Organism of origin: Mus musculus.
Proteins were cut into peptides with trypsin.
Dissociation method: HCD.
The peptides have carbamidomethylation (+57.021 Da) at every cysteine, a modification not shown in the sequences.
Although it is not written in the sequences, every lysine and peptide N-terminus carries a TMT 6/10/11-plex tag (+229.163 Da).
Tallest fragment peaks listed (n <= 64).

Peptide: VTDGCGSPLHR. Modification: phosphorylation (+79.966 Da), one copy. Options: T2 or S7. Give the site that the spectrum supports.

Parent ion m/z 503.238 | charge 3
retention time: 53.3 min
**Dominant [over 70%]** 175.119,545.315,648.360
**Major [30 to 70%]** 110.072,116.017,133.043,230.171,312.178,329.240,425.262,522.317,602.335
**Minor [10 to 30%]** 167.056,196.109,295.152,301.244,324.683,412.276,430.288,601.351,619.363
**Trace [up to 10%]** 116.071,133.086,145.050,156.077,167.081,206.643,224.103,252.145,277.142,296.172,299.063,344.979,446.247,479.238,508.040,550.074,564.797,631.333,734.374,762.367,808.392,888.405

b2 at 430.288, b3 at 545.315 and b4 at 602.335 will fit S7 but will not fit T2. The site is S7, and the peptide is written VTDGCGS(+79.97)PLHR.

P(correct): 0.99
Peak identities:
mz,ion
175.119,y1
312.178,y2
425.262,y3
522.317,y4
329.240,b1
430.288,b2
545.315,b3
602.335,b4
762.367,b5
295.152,y2-NH3
296.172,y5-H3PO4++
648.360,y6-H3PO4
324.683,y6-H3PO4++
808.392,y7-H3PO4
412.276,b2-H2O
888.405,b7-H3PO4
301.244,a1
734.374,a5
110.072,imm(H)
133.043,imm(C(cam))
230.171,whole tag